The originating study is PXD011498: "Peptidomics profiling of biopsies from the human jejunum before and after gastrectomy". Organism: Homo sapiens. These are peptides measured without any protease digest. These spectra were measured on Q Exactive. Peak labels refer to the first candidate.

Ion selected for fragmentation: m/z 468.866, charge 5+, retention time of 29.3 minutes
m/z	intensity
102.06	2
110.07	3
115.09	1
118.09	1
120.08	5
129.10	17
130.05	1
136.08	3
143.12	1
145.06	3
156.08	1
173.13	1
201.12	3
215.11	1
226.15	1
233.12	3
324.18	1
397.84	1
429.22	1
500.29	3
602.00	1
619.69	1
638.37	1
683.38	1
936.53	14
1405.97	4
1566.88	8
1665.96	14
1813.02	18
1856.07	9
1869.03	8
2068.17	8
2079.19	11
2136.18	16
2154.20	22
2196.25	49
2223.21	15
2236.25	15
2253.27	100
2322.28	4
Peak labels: y1+ = 118.09 | y13+ = 1566.88 | y14+ = 1665.96 | y15+ = 1813.02 | y17+ = 2068.17 | y18+ = 2196.25 | y19+ = 2253.27 | b2+ = 145.06 | b4+ = 429.22 | b4++ = 215.11 | b19+ = 2223.21 | y19-NH3+ = 2236.25 | immonium E = 102.06 | immonium F = 120.08
Proposed sequence: SGQRVFVVKRQNRGREPIDV (0.90)
PTMs: none
Molecular formula: C100H170N36O29
Monoisotopic mass: 2339.2934 Da
Neutral mass: 2339.294 Da